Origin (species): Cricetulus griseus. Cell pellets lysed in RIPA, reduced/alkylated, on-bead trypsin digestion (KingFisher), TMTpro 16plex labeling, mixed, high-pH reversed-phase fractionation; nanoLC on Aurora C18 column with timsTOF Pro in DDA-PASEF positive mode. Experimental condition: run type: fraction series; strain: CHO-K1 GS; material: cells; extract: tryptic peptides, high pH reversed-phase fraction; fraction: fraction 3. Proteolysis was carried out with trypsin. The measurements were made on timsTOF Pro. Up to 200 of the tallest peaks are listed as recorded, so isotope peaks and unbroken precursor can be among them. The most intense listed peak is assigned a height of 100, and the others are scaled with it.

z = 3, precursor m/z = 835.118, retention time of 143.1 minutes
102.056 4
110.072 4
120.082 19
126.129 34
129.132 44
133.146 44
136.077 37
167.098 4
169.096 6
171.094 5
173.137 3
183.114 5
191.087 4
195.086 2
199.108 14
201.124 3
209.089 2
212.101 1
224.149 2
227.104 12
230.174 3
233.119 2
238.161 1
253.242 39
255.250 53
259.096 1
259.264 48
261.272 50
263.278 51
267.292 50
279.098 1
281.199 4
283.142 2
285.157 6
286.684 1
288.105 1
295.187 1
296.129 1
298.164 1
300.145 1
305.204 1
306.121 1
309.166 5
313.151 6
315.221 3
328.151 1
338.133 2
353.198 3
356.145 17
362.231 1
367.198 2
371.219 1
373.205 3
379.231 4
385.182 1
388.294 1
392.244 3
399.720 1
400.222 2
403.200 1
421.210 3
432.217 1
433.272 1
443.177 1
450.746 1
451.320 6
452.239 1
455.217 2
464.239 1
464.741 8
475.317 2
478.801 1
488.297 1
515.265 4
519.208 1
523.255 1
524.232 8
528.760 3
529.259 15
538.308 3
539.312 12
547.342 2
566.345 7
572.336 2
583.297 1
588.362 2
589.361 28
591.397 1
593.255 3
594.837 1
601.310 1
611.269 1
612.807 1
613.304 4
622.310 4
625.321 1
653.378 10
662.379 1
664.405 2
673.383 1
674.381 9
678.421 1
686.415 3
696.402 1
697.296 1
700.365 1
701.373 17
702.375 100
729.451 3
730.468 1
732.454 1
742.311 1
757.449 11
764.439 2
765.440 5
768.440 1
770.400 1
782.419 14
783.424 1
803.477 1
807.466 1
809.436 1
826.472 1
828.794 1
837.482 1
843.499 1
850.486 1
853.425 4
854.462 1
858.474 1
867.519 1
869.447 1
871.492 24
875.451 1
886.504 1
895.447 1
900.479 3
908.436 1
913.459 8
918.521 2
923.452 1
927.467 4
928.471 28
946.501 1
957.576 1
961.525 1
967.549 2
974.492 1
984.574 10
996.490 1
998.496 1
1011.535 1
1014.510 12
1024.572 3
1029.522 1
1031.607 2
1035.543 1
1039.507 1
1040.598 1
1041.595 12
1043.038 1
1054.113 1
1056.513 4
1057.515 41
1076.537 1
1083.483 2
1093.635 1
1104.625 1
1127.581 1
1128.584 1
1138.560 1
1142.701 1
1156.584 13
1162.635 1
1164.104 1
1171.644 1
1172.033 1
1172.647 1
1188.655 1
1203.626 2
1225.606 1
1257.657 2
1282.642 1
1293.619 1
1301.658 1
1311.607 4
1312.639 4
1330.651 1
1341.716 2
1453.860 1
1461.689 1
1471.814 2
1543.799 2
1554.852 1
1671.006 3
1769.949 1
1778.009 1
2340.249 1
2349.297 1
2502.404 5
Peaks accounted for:
y1 +K[TMTpro]: 451.320
y2 +D: 566.345
y3 +S: 653.378
y4 +E: 782.419
y5 +M: 913.459
y6 +T: 1014.510
y7 +L: 1127.581
b1 +[TMTpro]-G: 362.231
b2 +I: 475.317
b3 +N: 589.361
b4 +P: 686.415
b5 +A: 757.449
b6 +N: 871.492
b7 +I: 984.574
b8 +G: 1041.595
b9 +F: 1188.655
y5-H2O: 895.447
y6-H2O: 996.490
b3-NH3: 572.336
b6-NH3: 854.462
b7-NH3: 967.549
b8-NH3: 1024.572
b9-NH3: 1171.644
b12-H2O: 1471.814
a5: 729.451
a6: 843.499
immonium E: 102.056
immonium F: 120.082
reporter: 126.129
reporter: 129.132
reporter: 133.146
y4 iso1: 783.424
y7 iso1: 1128.584
b9-NH3 iso1: 1172.647
Assignment: [TMTpro]-GINPANIGFSTLTMESDK[TMTpro]
Probability correct: 99%
Could also be: none in contention
Mods: a TMTpro tag on the N-terminus and a TMTpro tag on K18 | Calculated mass: 2502.3285 Da | Explained intensity: 26% | Cleavages seen: 16 of 17 | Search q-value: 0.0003 | Neutral mass: 2502.332 Da | Order taken from the database: S10-T11